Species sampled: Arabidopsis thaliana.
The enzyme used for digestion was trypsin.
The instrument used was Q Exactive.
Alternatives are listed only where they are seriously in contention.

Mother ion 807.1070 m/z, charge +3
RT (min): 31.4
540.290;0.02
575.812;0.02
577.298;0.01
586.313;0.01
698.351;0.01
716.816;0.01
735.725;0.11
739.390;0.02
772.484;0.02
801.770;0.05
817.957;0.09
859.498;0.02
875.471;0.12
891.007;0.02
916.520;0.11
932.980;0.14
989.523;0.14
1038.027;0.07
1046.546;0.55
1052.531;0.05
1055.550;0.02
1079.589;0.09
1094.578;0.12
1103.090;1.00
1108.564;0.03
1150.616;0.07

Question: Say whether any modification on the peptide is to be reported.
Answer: Negative.

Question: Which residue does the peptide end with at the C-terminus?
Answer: It is arginine (R).

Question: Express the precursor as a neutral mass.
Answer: 2418.299 Da; that is (m/z − 1.00728) times 3.

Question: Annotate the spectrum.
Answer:
m/z 859.498: y_7
m/z 916.520: y_8 +G
m/z 1079.589: y_9 +Y
m/z 540.290: y_9++
m/z 1150.616: y_10 +A
m/z 575.812: y_10++
m/z 817.957: y_14++
m/z 875.471: y_15++ +D
m/z 932.980: y_16++ +D
m/z 989.523: y_17++ +L
m/z 1046.546: y_18++ +N
m/z 1103.090: y_19++ +I
m/z 735.725: y_19+++
m/z 1038.027: y_18-NH3++
m/z 1094.578: y_19-NH3++
m/z 577.298: b_10-NH3++

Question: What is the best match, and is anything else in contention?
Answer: TIINLDDRTQVAYGSKNEIIR
Confidence: very high